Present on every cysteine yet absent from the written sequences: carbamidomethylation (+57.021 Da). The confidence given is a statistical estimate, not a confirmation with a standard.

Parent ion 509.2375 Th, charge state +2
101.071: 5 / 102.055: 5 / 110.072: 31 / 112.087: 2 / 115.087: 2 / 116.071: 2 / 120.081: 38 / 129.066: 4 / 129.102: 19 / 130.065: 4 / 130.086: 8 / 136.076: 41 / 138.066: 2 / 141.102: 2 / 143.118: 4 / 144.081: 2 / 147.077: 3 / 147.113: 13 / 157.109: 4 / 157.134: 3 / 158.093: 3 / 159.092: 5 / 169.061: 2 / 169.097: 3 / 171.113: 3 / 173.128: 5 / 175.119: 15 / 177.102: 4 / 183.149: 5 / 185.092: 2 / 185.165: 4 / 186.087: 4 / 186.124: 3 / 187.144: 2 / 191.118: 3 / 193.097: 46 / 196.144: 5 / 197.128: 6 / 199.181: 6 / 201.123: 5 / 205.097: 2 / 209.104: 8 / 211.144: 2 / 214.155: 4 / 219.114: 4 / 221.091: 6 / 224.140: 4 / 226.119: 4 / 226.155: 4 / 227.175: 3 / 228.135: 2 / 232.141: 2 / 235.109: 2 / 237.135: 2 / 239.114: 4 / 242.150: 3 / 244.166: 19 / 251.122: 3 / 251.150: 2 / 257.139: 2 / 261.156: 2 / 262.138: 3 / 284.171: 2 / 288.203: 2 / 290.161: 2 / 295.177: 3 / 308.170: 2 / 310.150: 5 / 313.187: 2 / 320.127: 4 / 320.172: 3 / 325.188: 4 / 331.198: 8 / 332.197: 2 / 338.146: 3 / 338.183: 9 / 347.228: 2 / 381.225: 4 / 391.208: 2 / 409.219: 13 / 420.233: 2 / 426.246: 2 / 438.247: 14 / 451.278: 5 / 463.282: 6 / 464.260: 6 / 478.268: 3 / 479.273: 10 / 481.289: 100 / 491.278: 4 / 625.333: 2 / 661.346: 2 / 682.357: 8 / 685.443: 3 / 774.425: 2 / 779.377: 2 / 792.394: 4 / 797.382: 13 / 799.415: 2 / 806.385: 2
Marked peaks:
193.097	a2
136.076	immonium Y
120.081	immonium F
244.166	y2
129.102	y1-18
797.382	y7
147.113	y1
331.198	y3
130.086	y1-17
682.357	y6
221.091	b2
320.127	int DGF
226.155	y2-18
478.268	y4
313.187	y3-18
625.333	y5
779.377	y7-18
Leading candidate: GYDGFFSPK
Est. probability: 0.99
Close rivals: none found
PTMs: none | Chemical formula: C49H64N10O14 | Bond coverage: 7 of 8 | Taxon: Homo sapiens | Residues whose order the peaks leave open: G1-Y2

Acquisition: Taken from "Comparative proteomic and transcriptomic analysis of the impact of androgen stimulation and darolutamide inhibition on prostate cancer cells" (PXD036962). Source organism: Homo sapiens. Sample conditions: strain: VCaP; material: prostate cancer cell line. The protease used was trypsin. Acquisition details: instrument Q Exactive Plus, fragmentation HCD.